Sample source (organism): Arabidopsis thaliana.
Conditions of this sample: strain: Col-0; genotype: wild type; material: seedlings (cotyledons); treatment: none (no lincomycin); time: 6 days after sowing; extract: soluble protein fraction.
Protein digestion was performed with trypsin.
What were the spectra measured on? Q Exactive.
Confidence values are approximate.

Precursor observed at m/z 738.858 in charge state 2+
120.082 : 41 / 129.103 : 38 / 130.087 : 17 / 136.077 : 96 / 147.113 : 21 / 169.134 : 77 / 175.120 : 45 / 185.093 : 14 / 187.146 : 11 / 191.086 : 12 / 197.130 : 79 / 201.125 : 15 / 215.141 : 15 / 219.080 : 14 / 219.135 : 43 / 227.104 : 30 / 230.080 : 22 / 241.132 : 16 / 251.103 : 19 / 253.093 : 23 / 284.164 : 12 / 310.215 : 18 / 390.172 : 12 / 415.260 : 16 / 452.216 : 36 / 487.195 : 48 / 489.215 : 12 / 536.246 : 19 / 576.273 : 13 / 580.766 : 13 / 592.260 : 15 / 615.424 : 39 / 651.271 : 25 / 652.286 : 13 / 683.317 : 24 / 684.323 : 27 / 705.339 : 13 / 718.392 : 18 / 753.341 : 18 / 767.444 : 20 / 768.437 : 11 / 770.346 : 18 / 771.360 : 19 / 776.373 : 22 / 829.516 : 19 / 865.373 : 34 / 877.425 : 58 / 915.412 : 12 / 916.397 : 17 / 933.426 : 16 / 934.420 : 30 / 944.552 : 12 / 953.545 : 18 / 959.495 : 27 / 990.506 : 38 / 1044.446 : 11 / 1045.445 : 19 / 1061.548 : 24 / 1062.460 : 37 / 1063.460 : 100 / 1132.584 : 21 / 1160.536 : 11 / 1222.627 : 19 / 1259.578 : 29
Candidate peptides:
- FSHDPVSYEPVIS (very strong)
Modified residues: none; Theoretical neutral mass: 1475.6933 Da; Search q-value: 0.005; Precursor neutral mass: 1475.701 Da; Termini: one end was not made by the enzyme
Fragment ions:
120.08 imm(F)
136.08 imm(Y)
201.13 y2-H2O
219.14 y2
284.16 int PVS
310.22 int PVI
415.26 y4
487.20 b4
576.27 int PVSYE
683.32 b6
770.35 b7
776.37 y7-H2O
915.41 b8-H2O
933.43 b8
990.51 y9
1044.45 b9-H2O
1062.46 b9